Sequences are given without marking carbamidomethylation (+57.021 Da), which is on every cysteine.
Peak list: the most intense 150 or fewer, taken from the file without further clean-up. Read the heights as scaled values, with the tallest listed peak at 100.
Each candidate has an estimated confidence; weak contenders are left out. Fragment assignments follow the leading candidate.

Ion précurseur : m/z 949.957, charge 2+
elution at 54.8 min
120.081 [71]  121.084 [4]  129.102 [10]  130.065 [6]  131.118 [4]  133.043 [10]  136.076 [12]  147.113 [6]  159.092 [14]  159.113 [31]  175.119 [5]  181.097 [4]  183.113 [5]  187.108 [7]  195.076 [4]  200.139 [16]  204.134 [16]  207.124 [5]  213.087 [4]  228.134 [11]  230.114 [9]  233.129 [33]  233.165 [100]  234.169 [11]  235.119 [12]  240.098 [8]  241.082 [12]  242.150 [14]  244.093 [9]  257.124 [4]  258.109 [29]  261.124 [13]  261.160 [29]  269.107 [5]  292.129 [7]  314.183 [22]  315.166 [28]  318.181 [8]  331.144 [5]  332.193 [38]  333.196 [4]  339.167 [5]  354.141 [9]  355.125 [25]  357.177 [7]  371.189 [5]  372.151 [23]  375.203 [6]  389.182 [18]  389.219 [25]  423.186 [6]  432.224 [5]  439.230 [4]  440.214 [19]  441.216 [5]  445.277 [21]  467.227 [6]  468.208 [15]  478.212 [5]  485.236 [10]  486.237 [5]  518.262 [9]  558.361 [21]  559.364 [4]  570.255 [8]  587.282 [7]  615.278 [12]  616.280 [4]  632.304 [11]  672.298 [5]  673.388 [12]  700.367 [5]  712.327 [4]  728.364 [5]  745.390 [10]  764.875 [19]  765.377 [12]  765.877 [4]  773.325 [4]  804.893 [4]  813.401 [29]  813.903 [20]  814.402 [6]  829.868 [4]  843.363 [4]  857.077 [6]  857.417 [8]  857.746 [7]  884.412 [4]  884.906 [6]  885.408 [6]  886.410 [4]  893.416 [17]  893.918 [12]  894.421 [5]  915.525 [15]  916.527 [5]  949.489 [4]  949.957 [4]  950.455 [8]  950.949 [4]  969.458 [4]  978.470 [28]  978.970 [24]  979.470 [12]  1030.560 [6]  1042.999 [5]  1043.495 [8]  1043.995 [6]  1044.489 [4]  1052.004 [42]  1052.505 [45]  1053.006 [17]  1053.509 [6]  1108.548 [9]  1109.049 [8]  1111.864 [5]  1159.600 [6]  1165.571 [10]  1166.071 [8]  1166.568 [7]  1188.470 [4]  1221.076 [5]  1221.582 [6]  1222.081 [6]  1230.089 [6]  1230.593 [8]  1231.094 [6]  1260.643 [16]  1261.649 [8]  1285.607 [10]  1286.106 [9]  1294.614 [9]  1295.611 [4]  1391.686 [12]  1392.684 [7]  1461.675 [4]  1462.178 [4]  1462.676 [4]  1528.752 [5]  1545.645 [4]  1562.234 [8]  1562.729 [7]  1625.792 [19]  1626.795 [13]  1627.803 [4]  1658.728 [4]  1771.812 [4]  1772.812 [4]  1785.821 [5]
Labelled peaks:
129.102 → y1-H2O
133.043 → C(cam) immonium
147.113 → y1
187.108 → y2-NH3
204.134 → y2
314.183 → y3-H2O
315.166 → y3-NH3
332.193 → y3
333.196 → y3 M+1
445.277 → y4
558.361 → y5
559.364 → y5 M+1
673.388 → y6
764.875 → y13++
765.377 → y13++ M+1
765.877 → y13++ M+2
804.893 → y14-NH3++
813.401 → y14++
813.903 → y14++ M+1
814.402 → y14++ M+2
884.412 → y15-H2O++
884.906 → y15-NH3++
885.408 → y15-NH3++ M+1
893.416 → y15++
893.918 → y15++ M+1
894.421 → y15++ M+2
915.525 → y8
916.527 → y8 M+1
949.957 → parent++
950.455 → parent++ M+1
950.949 → parent++ M+2
1030.560 → y9
1159.600 → y10
1260.643 → y11
1261.649 → y11 M+1
1391.686 → y12
1392.684 → y12 M+1
1528.752 → y13
1625.792 → y14
1626.795 → y14 M+1
1627.803 → y14 M+2
1785.821 → y15
Assignment: ICPHMTEDNKDLIQGK [99%]
Elemental formula: C79H131N23O27S2
Theoretical neutral mass: 1897.9026 Da
Matched intensity: 29%
Protein: Protein disulfide-isomerase A3 (PDIA3, P30101)
Protein positions: 243-258
Observed mass: 1897.899 Da
Specificity: one end was not made by the enzyme
Residues the ladder does not order: N9-K10

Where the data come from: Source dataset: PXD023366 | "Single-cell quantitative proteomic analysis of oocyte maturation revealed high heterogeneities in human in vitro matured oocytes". The sample originates from Homo sapiens. Conditions of this sample: material: oocyte (single cell); time: metaphase II; treatment: in vivo maturation. Enzymatic digestion was performed using trypsin. The peptide ions were fragmented by HCD; the mass spectrometer was Q Exactive HF.